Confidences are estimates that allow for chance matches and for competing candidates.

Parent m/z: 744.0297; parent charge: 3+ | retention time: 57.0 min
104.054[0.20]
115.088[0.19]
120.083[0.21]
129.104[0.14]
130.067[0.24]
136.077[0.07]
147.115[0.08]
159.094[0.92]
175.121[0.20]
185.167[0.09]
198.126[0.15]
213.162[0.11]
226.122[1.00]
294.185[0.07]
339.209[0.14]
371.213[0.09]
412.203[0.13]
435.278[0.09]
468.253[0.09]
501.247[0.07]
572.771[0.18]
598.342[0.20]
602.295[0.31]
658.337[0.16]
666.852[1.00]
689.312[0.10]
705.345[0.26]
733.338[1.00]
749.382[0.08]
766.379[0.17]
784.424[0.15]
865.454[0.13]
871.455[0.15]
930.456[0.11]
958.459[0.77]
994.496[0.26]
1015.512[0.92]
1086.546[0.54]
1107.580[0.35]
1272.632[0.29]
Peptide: RETNTMPQWAGSSWYFLR - 0.99
Mass error: +11.1 ppm
Matched intensity: 70%
Bond coverage: 11 of 17
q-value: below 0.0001
Observed mass: 2229.067 Da
Order not shown by the fragments: R1-N4, P7-Q8, G11-S12, F16-L17
Peaks accounted for: y1 (175.12), y3 (435.28), y4 (598.34), y5 (784.42), y6 (871.46), y8 (1015.51), y9 (1086.55), y10 (1272.63), y12²⁺ (749.38), b4 (501.25), b5 (602.30), b6 (733.34), b8 (958.46), b9²⁺ (572.77), a6 (705.35), a8 (930.46), PQ-CO internal (198.13), PQ internal (226.12), PQW internal (412.20), imm(M) (104.05), imm(F) (120.08), imm(Y) (136.08), imm(W) (159.09)
Looks chimeric with: GVPQIEVTFDIDR, charge 2, m/z 744.90; its peaks: y6 (766.38), y7 (865.45), y8 (994.50), y9 (1107.58)

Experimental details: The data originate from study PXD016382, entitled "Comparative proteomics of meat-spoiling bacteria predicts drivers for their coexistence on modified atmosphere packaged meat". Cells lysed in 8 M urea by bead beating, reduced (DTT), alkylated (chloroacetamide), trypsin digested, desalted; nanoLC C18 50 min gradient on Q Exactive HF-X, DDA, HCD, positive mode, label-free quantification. Recorded for this sample: material: bacterial cells; medium: meat simulation medium; time: exponential growth phase. Protease used: trypsin. The measurements used Q Exactive HF-X as the mass spectrometer and HCD for fragmentation.